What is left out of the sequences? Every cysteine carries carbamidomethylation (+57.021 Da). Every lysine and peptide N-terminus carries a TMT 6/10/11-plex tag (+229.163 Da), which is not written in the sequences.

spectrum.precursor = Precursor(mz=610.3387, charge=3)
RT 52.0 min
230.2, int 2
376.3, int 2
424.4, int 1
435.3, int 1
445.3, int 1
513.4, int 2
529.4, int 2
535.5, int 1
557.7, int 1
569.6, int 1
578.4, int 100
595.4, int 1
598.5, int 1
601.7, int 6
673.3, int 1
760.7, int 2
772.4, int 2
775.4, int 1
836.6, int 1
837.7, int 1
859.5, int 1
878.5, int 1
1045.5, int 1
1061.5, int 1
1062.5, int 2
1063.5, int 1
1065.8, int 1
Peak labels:
- y2 +HK, 513.4
- b10^2+, 578.4
Suggested sequence: LSSPTGPLSSCHK (90%)
Modified residues: only the fixed ones | Formula: C73[13C]8H135N19[15N]2O24S | Precursor error: +1.3 ppm | Share of listed intensity explained: 73% | Backbone bonds with an ion: 2 of 12 | From protein: IgGFc-binding protein (FCGBP, Q9Y6R7) | Taxon: Homo sapiens | Precursor neutral mass: 1827.994 Da | Peptide ends: one end was not made by the enzyme

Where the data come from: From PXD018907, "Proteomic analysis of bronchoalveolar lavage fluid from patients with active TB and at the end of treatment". In terms of species, the sample is from Homo sapiens. Recorded for this sample: material: bronchoalveolar lavage fluid supernatant; mixed groups: active TB pretreatment and end of treatment in one TMT set; extract: albumin and IgG depleted, C18 StageTip fractionated peptides; fraction: fraction 7. Digestion protease: trypsin. The peptide ions were fragmented by CID; the mass spectrometer was Orbitrap Fusion Lumos. Fragment masses are of low resolution, good to about 0.5 m/z.